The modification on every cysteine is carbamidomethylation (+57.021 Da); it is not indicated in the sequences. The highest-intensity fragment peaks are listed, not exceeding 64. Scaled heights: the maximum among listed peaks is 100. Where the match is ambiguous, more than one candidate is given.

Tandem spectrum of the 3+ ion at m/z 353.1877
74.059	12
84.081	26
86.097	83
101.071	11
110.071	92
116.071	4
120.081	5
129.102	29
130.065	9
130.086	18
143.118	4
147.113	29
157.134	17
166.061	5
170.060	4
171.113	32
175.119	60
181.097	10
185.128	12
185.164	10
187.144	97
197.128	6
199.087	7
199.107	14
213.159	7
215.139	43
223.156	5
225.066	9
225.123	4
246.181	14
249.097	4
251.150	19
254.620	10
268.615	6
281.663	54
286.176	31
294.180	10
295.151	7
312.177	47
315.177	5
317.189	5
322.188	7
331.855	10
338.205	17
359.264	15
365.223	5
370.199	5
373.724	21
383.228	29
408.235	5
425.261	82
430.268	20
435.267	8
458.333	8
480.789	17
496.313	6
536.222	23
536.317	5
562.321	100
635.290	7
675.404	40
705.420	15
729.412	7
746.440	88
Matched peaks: 147.113 [y1 +K]; 74.059 [y1++]; 246.181 [y2 +V]; 359.264 [y3 +L]; 458.333 [y4 +V]; 129.102 [y1-H2O]; 130.086 [y1-NH3]; 536.222 [b4-CH4SO]; 635.290 [b5-CH4SO]; 331.855 [prec-CH4SO+++]; 84.081 [Imm-K-NH3]; 86.097 [Imm-L/I]; 110.071 [Imm-H]
Suggested sequence: M(+15.99)WEHVLVK
P(correct): 99%
PTMs: oxidation on M1; Elemental formula: C49H76N12O12S; Precursor mass error: -1.3 ppm; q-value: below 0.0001; From protein: Actin-related protein 4 (SMACR_05805, A0A8S8ZLA6); Species: Sordaria macrospora

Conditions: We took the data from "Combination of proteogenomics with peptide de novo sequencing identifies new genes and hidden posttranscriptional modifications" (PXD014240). The sample material stems from Sordaria macrospora. Digestion enzyme: trypsin.